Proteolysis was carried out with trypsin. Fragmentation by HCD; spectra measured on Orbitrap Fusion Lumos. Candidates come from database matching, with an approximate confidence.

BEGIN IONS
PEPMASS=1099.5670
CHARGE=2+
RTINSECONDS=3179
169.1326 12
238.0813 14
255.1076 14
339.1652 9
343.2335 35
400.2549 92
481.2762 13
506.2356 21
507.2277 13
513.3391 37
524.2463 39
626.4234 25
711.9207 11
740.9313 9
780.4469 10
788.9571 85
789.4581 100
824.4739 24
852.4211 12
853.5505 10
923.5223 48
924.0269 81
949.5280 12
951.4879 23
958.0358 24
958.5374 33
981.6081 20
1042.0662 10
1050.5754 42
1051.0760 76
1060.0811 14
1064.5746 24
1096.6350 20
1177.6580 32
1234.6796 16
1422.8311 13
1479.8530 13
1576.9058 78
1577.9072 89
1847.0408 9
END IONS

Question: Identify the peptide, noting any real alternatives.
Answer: GQS[Phospho]PTAPGPTKDQGAVLLGPVK [very strong]

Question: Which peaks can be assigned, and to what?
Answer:
* 255.11 = b3-H3PO4
* 343.23 = y3
* 400.25 = y4
* 481.28 = PGPTK internal
* 513.34 = y5
* 524.25 = b6-H3PO4
* 626.42 = y6
* 711.92 = y14^2+
* 780.45 = y16-NH3^2+
* 788.96 = y16^2+
* 789.46 = y16^2+ isotope
* 824.47 = y17^2+
* 853.55 = y9
* 923.52 = y19^2+
* 924.03 = y19^2+ isotope
* 958.04 = y20-H3PO4^2+
* 958.54 = y20-H3PO4^2+ isotope
* 981.61 = y10
* 1050.58 = prec-H3PO4^2+
* 1051.08 = prec-H3PO4^2+ isotope
* 1096.64 = y11
* 1422.83 = y14
* 1479.85 = y15
* 1576.91 = y16
* 1577.91 = y16 isotope